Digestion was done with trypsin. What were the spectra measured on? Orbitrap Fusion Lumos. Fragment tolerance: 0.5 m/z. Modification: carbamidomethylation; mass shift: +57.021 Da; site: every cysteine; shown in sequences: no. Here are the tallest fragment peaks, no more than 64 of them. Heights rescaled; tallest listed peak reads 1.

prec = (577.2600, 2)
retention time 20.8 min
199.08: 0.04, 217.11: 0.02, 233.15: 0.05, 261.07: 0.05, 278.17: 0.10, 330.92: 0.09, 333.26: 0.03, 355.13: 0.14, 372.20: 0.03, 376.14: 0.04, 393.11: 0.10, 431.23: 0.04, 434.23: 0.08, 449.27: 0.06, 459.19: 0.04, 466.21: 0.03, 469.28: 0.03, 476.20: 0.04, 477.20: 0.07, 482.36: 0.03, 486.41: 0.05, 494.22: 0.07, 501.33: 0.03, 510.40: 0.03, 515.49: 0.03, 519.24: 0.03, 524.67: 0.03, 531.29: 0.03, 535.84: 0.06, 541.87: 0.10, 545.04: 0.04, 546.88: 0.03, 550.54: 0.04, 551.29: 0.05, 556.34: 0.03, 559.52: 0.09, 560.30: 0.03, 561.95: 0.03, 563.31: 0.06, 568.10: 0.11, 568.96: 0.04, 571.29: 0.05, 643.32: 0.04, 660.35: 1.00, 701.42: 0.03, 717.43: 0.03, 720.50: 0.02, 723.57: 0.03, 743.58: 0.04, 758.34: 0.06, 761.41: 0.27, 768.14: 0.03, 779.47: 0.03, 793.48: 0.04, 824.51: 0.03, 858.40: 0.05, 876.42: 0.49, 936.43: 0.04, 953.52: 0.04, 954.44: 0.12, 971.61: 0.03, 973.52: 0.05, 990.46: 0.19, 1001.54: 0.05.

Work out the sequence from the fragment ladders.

Converting the precursor at m/z 577.2600 (2+) to neutral mass gives 1152.505 Da.

y series, read from the C-terminus, beginning at water plus a proton (19.018):
y? 333.26: +314.24 = a gap consistent with K/Q + W
y? 434.23: +100.97 = T
y? 563.31: +129.08 = E
y? 660.35: +97.04 = P
y? 761.41: +101.06 = T
y? 876.42: +115.01 = D
y? 990.46: +114.04 = N
How far from the last y ion to MH+? 163.05 = Y

Reading the b ions from the N-terminus, with a proton (1.007) as the start:
b2 278.17: +277.16 = a gap consistent with N + Y
b3 393.11: +114.94 = D
b4 494.22: +101.11 = T

Sequence with mass gaps: YNDTPET{314.24}.

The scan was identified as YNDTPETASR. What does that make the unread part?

ASR accounts for the 314.24 gap (calc. 314.170).
Calculated mass 1152.505 Da; observed 1152.505 Da.

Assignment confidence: 0.99
Peak labels: 261.07 b_2-NH3; 278.17 b_2; 330.92 y_6++; 333.26 y_3; 376.14 b_3-NH3; 393.11 b_3; 434.23 y_4; 466.21 a_4; 476.20 b_4-H2O; 477.20 b_4-NH3; 494.22 b_4; 563.31 y_5; 568.10 p-H2O++; 643.32 y_6-NH3; 660.35 y_6; 761.41 y_7; 858.40 y_8-H2O; 876.42 y_8; 973.52 y_9-NH3; 990.46 y_9